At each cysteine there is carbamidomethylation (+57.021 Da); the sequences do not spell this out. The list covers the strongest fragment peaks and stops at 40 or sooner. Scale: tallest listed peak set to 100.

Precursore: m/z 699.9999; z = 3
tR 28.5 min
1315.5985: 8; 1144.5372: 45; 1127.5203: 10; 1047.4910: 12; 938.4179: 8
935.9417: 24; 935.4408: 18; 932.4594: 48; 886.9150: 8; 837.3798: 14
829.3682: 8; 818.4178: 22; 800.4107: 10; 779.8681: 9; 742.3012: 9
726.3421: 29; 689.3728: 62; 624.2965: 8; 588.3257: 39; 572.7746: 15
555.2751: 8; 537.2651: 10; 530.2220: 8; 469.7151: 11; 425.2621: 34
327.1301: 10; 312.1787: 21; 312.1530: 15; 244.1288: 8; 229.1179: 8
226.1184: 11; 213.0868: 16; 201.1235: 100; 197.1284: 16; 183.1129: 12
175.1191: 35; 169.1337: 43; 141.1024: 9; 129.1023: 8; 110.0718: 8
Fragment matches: 175.1191 = y1; 312.1787 = y2; 425.2621 = y3; 588.3257 = y4; 689.3728 = y5; 818.4178 = y6; 932.4594 = y7; 1047.4910 = y8; 1144.5372 = y9; 572.7746 = y9^2; 1315.5985 = y11; 779.8681 = y13^2; 886.9150 = y15^2; 935.4408 = y16^2; 229.1179 = b2; 800.4107 = y6-18; 1127.5203 = y9-17; 201.1235 = a2; 169.1337 = PV-28 internal; 197.1284 = PV internal; 213.0868 = PD internal; 244.1288 = DK internal; 312.1530 = PVD internal; 327.1301 = NPD internal; 555.2751 = PVDKD internal; 110.0718 = H immonium; 935.9417 = y16^2+i
Proposed sequence: DLPVDKDGNPDNETYLHR
Estimated confidence: firm
Mods: none; Chemical formula: C89H136N26O33; Theoretical neutral mass: 2096.9763 Da; Share of listed intensity explained: 82%; Residues the ladder does not order: D1-L2, V4-D5, K6-D7, G8-N9

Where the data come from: The sample is from Homo sapiens. Peptide fragmentation: HCD.